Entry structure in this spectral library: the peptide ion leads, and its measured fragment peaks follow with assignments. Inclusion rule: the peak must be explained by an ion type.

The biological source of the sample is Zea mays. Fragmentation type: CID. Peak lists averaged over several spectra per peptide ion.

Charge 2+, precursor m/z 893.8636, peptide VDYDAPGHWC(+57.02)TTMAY
mz:253.113 int:32 <y2>; mz:384.152 int:31 <y3>; mz:394.117 int:26 <internal-DYD>; mz:465.155 int:46 <internal-DYDA>; mz:485.198 int:23 <y4>; mz:493.186 int:65 <b4>;
mz:536.227 int:25 <a5>; mz:564.221 int:72 <b5>; mz:586.241 int:23 <y5>; mz:651.752 int:26 <b11++>; mz:693.273 int:100 <b12-H2O++>; mz:702.278 int:80 <b12++>;
mz:746.280 int:19 <y6>; mz:758.793 int:58 <b13-H2O++>; mz:759.294 int:59 <b13-H2O++ isotope>; mz:767.798 int:82 <b13++>; mz:786.804 int:18 <y13++>; mz:794.314 int:30 <b14-H2O++>;
mz:803.316 int:97 <b14++>; mz:855.350 int:20 <b8>; mz:1201.459 int:16 <b10>; mz:1223.483 int:58 <y10>; mz:1294.517 int:18 <y11>; mz:1302.502 int:18 <b11>;
mz:1403.556 int:19 <b12>; mz:1404.557 int:20 <b12 isotope>
Confidence in the match: high